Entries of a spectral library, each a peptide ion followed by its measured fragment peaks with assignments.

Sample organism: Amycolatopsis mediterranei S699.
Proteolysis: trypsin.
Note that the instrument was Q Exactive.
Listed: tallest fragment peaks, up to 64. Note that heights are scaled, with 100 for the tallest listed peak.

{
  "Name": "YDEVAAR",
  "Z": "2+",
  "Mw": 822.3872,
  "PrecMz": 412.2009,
  "peaks": [[70.066, 21], [72.081, 100, "imm(V)"], [74.061, 15], [84.045, 10, "imm(E-18)"], [84.081, 17], [86.097, 24], [101.071, 7], [102.055, 9, "imm(E)"], [110.071, 21], [112.088, 4, "imm(R-17)"], [113.072, 5], [122.072, 4], [129.102, 18], [136.075, 97, "imm(Y)"], [143.118, 5], [147.045, 4], [147.113, 6], [150.066, 5], [154.086, 9], [158.092, 8, "y1-17"], [167.093, 16], [171.149, 53], [172.097, 4], [175.119, 36, "y1"], [178.061, 12], [181.097, 7], [183.114, 4], [195.088, 28], [197.128, 10], [199.144, 13], [207.113, 4], [207.783, 6], [212.104, 4], [233.091, 12], [242.660, 5], [244.130, 4], [246.158, 6, "y2"], [251.102, 15, "a2"], [252.109, 5], [275.209, 5], [279.097, 15, "b2"], [288.193, 5], [298.188, 4], [304.161, 7], [317.192, 14, "y3"], [383.203, 10], [390.232, 5], [394.195, 32], [409.221, 4], [416.261, 14, "y4"], [458.310, 4], [488.284, 6], [510.265, 9], [527.288, 5, "y5-18"], [532.272, 11], [545.304, 29, "y5"], [554.294, 6], [595.374, 6], [607.285, 5], [624.307, 38], [628.339, 23], [643.306, 4, "y6-17"], [660.331, 27, "y6"], [723.384, 6]]
}
Reliability: 99%

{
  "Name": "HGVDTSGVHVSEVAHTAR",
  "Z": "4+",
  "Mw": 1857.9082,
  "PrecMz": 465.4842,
  "peaks": [[129.102, 100], [130.086, 17], [136.076, 25], [143.082, 30], [147.113, 37], [171.112, 13, "internal VA"], [172.107, 19], [175.119, 33, "y1"], [185.164, 16], [195.088, 23, "b2"], [208.335, 15], [209.139, 21, "internal VH-28"], [216.097, 17], [217.082, 15, "internal DT"], [237.134, 23, "internal VH"], [242.635, 26, "y4^2"], [244.093, 21], [246.155, 15, "y2"], [246.181, 23], [294.156, 13, "b3"], [336.118, 21], [338.145, 12], [345.250, 13], [347.203, 61, "y3"], [369.527, 22, "y10^3"], [395.167, 17], [409.184, 17, "b4"], [415.729, 11], [428.259, 15], [435.726, 18, "y8^2"], [445.709, 39, "b9^2"], [456.254, 13], [484.260, 41, "y4"], [495.247, 12, "b10^2"], [497.294, 16], [497.799, 17], [538.757, 14, "b11^2"], [541.346, 18], [547.282, 16], [553.789, 24, "y10^2"], [555.298, 31, "y5"], [587.340, 33], [588.336, 14], [594.272, 23, "b12-18^2"], [597.835, 11], [603.281, 33, "b12^2"], [625.845, 26], [644.362, 11], [654.266, 24], [661.360, 15], [661.864, 16], [686.413, 18], [702.360, 25], [717.349, 18], [725.356, 18, "a8"], [743.442, 35], [753.352, 35, "b8"], [758.415, 11], [759.430, 12], [783.395, 26], [816.420, 11], [856.526, 17], [870.444, 40, "y8"], [969.507, 14, "y9"]]
}
Reliability: 99%